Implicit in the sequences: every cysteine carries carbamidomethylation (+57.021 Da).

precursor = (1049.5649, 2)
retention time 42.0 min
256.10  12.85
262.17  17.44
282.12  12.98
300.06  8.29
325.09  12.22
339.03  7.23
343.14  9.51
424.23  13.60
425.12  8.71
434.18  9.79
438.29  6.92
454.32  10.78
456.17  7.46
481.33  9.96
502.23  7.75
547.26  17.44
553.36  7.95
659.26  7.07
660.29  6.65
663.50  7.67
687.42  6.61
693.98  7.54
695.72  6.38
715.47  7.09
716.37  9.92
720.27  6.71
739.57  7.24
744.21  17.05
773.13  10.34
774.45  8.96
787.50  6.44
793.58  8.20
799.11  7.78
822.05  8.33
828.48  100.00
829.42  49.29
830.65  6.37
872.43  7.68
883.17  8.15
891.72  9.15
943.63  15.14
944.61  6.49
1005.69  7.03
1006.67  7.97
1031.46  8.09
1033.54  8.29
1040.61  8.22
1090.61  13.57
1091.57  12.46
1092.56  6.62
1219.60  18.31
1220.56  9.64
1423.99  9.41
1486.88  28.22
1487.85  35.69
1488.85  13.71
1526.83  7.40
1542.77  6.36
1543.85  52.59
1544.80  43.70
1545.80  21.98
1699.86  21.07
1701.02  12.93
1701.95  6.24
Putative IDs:
1. ISVVGVGPGLEFDPAILGDSR	99%
PTMs: none
Elemental formula: C94H152N24O30
Monoisotopic mass: 2097.1106 Da
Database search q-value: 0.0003
Neutral mass: 2097.115 Da
Order taken from the database: I1-V3, P8-L10, P14-I16, G18-D19, S20-R21
Labelled peaks: y2 (262.17), b3-H2O (282.12), b3 (300.06), y4 (434.18), b5-H2O (438.29), b5 (456.17), y5 (547.26), y14++ (744.21), y16++ (822.05), y8 (828.48), y8 isotope (829.42), y9 (943.63), y9 isotope (944.61), prec-H2O++ (1040.61), y10 (1090.61), y11 (1219.60), y11 isotope (1220.56), y14 (1486.88), y15-NH3 (1526.83), y15 (1543.85), y15 isotope (1544.80), y17 (1699.86), y17 isotope (1701.02)

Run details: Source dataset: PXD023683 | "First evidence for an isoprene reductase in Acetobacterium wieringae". Sample details: organism: enrichment culture (Acetobacterium wieringae and Comamonas sp.); material: cells; medium: H2/bicarbonate minimal medium; treatment: isoprene; time: 10 days. The peptides come from proteins digested with trypsin. The spectra come from Orbitrap Fusion Lumos, and fragmentation was by HCD. Fragment m/z values are accurate only to about 0.5.